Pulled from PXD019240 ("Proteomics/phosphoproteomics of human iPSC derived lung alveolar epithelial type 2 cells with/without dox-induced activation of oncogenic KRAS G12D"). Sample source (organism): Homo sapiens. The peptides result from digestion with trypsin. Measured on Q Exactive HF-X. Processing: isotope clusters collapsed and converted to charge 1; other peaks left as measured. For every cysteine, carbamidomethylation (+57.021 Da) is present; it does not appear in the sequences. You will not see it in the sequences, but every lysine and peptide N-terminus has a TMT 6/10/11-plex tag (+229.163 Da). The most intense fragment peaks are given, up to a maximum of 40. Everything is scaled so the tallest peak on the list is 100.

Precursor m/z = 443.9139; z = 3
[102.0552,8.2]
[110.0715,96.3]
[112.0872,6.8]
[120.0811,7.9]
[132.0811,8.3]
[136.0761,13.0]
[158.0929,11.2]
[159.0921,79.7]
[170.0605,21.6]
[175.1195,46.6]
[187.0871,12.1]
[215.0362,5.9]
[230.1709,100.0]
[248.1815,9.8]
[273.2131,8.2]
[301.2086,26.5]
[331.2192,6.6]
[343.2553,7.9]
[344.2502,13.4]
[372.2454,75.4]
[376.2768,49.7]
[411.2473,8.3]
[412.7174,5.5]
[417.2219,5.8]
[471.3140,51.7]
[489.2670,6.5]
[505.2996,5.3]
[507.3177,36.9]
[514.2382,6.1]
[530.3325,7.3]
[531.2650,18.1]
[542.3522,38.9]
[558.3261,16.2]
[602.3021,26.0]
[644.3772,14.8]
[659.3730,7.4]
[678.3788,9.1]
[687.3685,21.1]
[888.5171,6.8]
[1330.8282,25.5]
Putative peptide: AAVAWANQNR 0.99
Mods: only the fixed ones
Error: +3.5 ppm
Share of listed intensity explained: 55%
Bond coverage: 8 of 9
Neutral mass: 1328.720 Da
Order not shown by the fragments: Q8-N9
Interpreted peaks:
- immonium R-NH3, 112.0872
- y1-NH3, 158.0929
- immonium W, 159.0921
- y1, 175.1195
- tag ion, 230.1709
- a1, 273.2131
- b1, 301.2086
- a2, 344.2502
- b2, 372.2454
- y3, 417.2219
- b3, 471.3140
- y4-NH3, 514.2382
- y4, 531.2650
- b4, 542.3522
- y5, 602.3021